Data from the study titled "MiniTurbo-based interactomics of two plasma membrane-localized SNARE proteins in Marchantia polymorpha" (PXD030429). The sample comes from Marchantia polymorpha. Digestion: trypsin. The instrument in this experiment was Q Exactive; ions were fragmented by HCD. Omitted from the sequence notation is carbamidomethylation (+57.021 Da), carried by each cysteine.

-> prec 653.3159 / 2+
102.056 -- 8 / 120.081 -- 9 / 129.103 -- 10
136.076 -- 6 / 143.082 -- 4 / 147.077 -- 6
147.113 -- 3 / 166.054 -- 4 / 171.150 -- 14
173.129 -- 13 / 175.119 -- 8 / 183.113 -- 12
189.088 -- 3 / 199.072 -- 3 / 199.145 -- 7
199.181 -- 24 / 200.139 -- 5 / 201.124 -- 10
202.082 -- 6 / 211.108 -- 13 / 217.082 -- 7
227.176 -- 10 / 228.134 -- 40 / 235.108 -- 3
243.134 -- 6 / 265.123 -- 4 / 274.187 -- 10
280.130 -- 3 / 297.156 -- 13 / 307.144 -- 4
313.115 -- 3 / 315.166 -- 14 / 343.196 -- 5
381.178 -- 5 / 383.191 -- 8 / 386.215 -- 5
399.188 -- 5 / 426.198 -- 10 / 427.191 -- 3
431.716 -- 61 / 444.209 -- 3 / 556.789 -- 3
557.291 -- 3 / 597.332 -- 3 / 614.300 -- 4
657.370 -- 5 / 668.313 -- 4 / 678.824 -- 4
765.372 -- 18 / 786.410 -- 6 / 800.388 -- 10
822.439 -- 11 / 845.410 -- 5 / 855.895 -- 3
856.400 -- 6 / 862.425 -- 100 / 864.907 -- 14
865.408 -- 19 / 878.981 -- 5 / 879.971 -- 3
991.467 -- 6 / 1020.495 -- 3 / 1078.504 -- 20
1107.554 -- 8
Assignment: LNSEPPNMTFR (firm)
PTMs: none
Molecular formula: C56H88N16O18S
Calculated mass: 1304.6183 Da
Error: -0.8 ppm
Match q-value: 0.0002
Measured neutral mass: 1304.617 Da
Order not fixed by the main ion series: L1-N2, N7-F10
Peak annotations: 102.056 immonium E | 120.081 immonium F | 175.119 y1 | 189.088 internal SE-CO | 199.072 internal SE-H2O | 200.139 a2 | 202.082 internal NS | 211.108 b2-NH3 | 217.082 internal SE | 228.134 b2 | 297.156 b3-H2O | 315.166 b3 | 383.191 y6²⁺ | 426.198 b4-H2O | 431.716 y7²⁺ | 444.209 b4 | 668.313 y5 | 765.372 y6 | 862.425 y7 | 991.467 y8 | 1078.504 y9